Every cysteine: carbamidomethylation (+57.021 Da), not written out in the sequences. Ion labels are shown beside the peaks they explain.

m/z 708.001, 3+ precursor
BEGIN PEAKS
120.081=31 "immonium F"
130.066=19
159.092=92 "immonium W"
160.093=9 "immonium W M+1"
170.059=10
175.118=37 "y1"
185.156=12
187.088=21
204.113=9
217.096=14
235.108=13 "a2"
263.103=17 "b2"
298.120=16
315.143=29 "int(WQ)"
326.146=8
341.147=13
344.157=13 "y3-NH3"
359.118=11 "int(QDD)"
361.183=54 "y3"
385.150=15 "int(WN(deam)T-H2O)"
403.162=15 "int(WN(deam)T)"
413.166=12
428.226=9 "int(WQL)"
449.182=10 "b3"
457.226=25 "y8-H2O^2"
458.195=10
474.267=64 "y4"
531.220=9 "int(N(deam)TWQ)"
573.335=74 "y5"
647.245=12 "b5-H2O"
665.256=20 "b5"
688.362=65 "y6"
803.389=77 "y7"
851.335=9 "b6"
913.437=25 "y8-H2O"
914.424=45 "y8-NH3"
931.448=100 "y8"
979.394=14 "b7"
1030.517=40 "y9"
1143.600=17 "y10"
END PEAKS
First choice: FDWN(deam)TWQLVQDDVLGER
Assignment confidence: fairly high, 95%
Other candidates: none in contention
Calculated monoisotopic mass: 2120.9803 Da | Matched intensity: 87% | Bond coverage: 13 of 16 | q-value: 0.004 | Neutral mass: 2120.981 Da | Order not shown by the fragments: F1-D2, N4-T5, G15-E16

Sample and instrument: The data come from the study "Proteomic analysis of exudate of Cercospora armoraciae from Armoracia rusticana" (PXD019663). Organism: Cercospora armoraciae. Sample details: material: hyphal exudate droplets; medium: potato dextrose agar; time: 20 days growth. Cleavage enzyme: trypsin. MS instrument: Orbitrap Fusion Lumos.